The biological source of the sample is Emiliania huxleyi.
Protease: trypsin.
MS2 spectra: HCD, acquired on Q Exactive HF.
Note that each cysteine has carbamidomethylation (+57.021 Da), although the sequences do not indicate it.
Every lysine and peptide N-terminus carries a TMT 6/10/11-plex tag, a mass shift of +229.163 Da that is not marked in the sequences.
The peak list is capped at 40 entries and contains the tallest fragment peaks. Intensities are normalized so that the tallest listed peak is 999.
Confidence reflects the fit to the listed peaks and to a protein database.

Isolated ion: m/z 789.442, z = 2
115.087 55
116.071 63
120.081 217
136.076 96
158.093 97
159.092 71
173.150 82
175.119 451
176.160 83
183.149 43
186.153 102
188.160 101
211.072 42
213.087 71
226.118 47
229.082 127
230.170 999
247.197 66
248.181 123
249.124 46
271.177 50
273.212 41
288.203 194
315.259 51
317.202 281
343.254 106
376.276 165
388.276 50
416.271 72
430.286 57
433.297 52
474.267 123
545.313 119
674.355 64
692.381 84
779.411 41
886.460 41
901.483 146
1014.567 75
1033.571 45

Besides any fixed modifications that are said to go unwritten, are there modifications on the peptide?
None to report.

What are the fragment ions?
- Imm-F, 120.08
- y1-NH3, 158.09
- y1, 175.12
- tag ion, 230.17
- b1, 317.20
- a2, 388.28
- b2, 416.27
- b3, 545.31
- b4, 674.36
- b6, 901.48
- b7, 1014.57
- y8, 1033.57

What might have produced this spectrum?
{"SVEENLLLFER": "99%"}

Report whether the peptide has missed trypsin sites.
No, none.